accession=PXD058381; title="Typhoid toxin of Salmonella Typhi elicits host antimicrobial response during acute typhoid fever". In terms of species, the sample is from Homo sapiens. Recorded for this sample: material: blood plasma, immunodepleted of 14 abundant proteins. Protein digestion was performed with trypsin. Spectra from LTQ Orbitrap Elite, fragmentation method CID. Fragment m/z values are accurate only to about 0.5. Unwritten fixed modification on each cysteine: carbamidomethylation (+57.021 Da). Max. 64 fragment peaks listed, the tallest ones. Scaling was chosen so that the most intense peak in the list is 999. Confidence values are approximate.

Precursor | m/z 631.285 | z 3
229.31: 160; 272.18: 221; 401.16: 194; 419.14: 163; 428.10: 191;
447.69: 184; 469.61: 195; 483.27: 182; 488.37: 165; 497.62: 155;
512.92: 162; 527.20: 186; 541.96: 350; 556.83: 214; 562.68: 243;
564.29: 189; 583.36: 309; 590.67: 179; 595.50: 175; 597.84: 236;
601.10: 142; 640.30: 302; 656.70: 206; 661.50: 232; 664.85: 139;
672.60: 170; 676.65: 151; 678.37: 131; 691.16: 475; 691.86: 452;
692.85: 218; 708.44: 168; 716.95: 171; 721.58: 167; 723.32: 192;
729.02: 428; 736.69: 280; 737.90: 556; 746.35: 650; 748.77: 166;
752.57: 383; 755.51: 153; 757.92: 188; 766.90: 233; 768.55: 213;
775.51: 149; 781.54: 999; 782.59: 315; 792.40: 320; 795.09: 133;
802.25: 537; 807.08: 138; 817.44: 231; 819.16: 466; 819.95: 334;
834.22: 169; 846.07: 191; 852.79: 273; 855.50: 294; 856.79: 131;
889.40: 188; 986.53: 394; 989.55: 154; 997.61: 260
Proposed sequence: [+27.9949]-FDHVITNMNNNYEPR
Probability: 0.85
Competing matches: anything else (confidence 0.15)
PTMs: formylation on the N-terminus; Chemical formula: C81H118N24O27S; Share of listed intensity explained: 23%; Bonds covered: 9 of 14; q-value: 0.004; From protein: Complement C1q subcomponent subunit B (C1QB, P02746); Position in protein: 142-156; Protein's organism: Homo sapiens; Precursor neutral mass: 1890.833 Da
Fragment matches: 272.18 (y2); 401.16 (y3); 428.10 (b3 or b7++); 527.20 (b4); 541.96 (b9-H2O++); 564.29 (y4); 640.30 (b5); 664.85 (b11++); 678.37 (y5); 723.32 (b6-H2O); 746.35 (b12++); 792.40 (y6); 855.50 (b7); 986.53 (b8)